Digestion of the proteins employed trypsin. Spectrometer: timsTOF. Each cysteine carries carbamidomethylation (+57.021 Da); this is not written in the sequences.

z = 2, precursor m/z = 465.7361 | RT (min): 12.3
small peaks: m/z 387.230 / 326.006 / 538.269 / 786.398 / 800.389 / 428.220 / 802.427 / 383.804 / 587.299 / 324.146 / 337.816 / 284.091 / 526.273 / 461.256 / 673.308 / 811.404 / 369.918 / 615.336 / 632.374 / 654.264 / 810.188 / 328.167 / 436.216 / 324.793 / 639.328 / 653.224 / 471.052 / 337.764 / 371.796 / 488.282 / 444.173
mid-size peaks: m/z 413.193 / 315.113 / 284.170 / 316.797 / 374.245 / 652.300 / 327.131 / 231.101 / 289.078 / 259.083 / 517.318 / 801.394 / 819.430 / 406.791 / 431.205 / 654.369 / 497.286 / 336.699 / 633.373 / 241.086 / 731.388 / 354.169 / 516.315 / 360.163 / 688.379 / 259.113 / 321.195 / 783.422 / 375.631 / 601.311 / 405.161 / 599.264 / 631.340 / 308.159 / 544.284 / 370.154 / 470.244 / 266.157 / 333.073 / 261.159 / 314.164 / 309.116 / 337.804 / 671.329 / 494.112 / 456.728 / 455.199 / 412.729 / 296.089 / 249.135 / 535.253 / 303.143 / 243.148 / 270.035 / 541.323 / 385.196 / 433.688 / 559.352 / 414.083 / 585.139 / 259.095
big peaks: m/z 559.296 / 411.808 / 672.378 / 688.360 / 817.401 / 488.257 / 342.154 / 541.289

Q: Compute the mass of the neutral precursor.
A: By the relation M = (m/z − 1.00728) × 2, M is 929.458 Da.

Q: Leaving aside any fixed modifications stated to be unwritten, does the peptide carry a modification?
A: None.

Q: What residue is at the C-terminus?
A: Lysine (K).

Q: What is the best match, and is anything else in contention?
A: EELAGFHK
Confidence in the match: high, 95%
Lower-ranked matches: none close

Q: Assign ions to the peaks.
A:
231.101	a2
241.086	b2-H2O
259.095	b2
284.170	y2
336.699	y6²⁺
342.154	internal GFH
354.169	b3-H2O
413.193	internal AGFH
456.728	p-H2O²⁺
488.257	y4
559.296	y5
672.378	y6
783.422	y7-H2O